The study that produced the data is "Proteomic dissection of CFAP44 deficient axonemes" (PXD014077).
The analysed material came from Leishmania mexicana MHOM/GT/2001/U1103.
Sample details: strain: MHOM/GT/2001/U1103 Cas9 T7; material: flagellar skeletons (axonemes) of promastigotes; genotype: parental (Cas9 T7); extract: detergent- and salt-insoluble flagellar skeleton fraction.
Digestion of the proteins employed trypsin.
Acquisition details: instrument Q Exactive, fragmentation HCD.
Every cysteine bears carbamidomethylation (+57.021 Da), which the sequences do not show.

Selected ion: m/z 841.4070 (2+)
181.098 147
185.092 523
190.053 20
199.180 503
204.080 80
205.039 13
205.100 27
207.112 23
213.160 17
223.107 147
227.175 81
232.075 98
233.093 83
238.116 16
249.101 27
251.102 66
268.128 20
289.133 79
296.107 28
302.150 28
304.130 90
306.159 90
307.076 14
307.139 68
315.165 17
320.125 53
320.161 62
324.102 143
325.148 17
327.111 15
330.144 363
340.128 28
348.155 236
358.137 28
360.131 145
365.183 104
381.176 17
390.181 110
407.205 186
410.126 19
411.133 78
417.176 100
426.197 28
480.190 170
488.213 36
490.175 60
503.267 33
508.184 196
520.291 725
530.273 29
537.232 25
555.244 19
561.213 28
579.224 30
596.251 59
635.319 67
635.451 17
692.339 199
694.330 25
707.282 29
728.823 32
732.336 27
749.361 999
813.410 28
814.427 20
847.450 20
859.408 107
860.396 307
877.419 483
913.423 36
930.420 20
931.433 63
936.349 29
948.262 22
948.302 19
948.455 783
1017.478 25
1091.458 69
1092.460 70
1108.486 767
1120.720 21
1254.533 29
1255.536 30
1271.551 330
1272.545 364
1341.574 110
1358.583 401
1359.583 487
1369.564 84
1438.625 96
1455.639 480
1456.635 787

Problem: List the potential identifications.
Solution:
1. IIPSYCAQGGDITMR (confidence 99%)

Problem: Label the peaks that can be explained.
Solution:
m/z 306.159: y2
m/z 407.205: y3
m/z 520.291: y4
m/z 635.319: y5
m/z 692.339: y6
m/z 749.361: y7
m/z 877.419: y8
m/z 948.455: y9
m/z 1108.486: y10
m/z 1271.551: y11
m/z 1358.583: y12
m/z 1455.639: y13
m/z 227.175: b2
m/z 289.133: y2-NH3
m/z 390.181: y3-NH3
m/z 503.267: y4-NH3
m/z 732.336: y7-NH3
m/z 859.408: y8-H2O
m/z 860.396: y8-NH3
m/z 931.433: y9-NH3
m/z 1091.458: y10-NH3
m/z 1254.533: y11-NH3
m/z 199.180: a2
m/z 185.092: PS internal
m/z 204.080: CA-CO internal
m/z 205.100: TM-CO internal
m/z 223.107: SY-CO internal
m/z 232.075: CA internal
m/z 233.093: TM internal
m/z 251.102: SY internal
m/z 296.107: YC-CO internal
m/z 324.102: YC internal
m/z 330.144: PSY-H2O internal
m/z 348.155: PSY internal
m/z 358.137: QGGD internal
m/z 360.131: CAQ internal
m/z 411.133: SYC internal
m/z 508.184: PSYC internal
m/z 579.224: PSYCA internal
m/z 707.282: PSYCAQ internal
m/z 1092.460: y10-NH3+i
m/z 1255.536: y11-NH3+i
m/z 1272.545: y11+i
m/z 1359.583: y12+i
m/z 1456.635: y13+i

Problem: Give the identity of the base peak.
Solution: What appears at m/z 749.361 is y7, namely the last 7 residues (GGDITMR), charge 1+.

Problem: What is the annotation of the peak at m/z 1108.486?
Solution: It is y10 at m/z 1108.486: the last 10 residues (CAQGGDITMR), charge 1+.

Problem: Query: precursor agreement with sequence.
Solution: Error in ppm: +1.8 (calculated m/z 841.4055).